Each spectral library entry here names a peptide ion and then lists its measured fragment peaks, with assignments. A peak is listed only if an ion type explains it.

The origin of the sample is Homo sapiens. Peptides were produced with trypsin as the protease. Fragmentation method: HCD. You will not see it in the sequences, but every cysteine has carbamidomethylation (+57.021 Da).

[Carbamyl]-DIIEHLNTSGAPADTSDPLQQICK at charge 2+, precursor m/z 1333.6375
223.153 3 internal HL-CO
251.148 3 internal HL
272.123 5 b2
307.142 28 y2
339.202 3 internal PLQ
380.194 3 internal IEH
385.208 5 b3
420.229 6 y3
467.262 5 internal PLQQ
531.264 5 y4-NH3
548.283 12 y4
623.318 5 a5
651.310 27 b5
676.338 7 y5
764.395 17 b6
878.434 6 b7
886.483 100 y7
961.484 5 b8-H2O
979.488 14 b8
1001.511 6 y8
1068.517 6 y20-NH3 2+
1077.017 13 y20 2+
1088.531 6 y9
1166.574 6 a11
1177.547 12 b11-NH3
1189.579 19 y10
1194.575 39 b11
1254.647 5 y23 2+
1324.648 17 parent-H2O 2+
1325.135 46 parent-NH3 2+
1454.700 6 y13-H2O
1472.698 61 y13
1477.703 16 b14
1600.754 16 y15
1687.779 14 y16
1763.769 17 b17-NH3
1780.800 24 b17
1788.852 6 y17
1902.874 17 y18
2015.998 5 y19
Reliability: high, 99%